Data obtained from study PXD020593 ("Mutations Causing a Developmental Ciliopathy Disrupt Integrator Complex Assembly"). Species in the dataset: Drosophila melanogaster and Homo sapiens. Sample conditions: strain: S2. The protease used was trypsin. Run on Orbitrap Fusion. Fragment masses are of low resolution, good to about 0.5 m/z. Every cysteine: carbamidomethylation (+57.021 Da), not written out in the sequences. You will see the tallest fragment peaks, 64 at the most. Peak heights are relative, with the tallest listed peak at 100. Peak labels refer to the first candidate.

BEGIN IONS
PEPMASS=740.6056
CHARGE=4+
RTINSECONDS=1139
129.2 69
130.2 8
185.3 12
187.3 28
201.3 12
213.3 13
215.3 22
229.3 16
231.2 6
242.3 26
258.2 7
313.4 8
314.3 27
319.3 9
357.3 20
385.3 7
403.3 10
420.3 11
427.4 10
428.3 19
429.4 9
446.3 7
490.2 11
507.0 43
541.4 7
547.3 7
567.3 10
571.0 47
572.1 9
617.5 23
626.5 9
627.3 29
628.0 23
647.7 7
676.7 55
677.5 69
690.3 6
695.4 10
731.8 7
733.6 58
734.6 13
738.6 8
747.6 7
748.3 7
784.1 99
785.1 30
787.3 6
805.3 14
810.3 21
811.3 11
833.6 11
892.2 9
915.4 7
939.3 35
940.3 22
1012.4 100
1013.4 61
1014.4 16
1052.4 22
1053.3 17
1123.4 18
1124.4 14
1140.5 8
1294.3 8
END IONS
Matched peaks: 403.3 = y3, 915.4 = y8, 1012.4 = y9, 507.0 = y9 2+, 1140.5 = y10, 571.0 = y10 2+, 733.6 = y13 2+, 784.1 = y14 2+, 833.6 = y15 2+, 690.3 = y19 3+, 446.3 = b4, 547.3 = b5, 805.3 = b7, 892.2 = b8, 1294.3 = b12, 647.7 = b12 2+, 747.6 = b14 2+, 810.3 = b23 3+, 129.2 = y1-H2O, 258.2 = y2-NH3, 385.3 = y3-H2O, 428.3 = b4-H2O, 787.3 = b7-H2O, 1013.4 = y9 iso1
Possible sequences:
- DSKDTEESGDDDVTIVLKPGPQTEQQK - 99%
Calculated monoisotopic mass: 2958.3942 Da; Bond coverage: 12 of 26; Organism: Drosophila melanogaster; Measured neutral mass: 2958.393 Da; Order not shown by the fragments: D1-D4, G9-D12, I15-L17, G20-T23, Q25-K27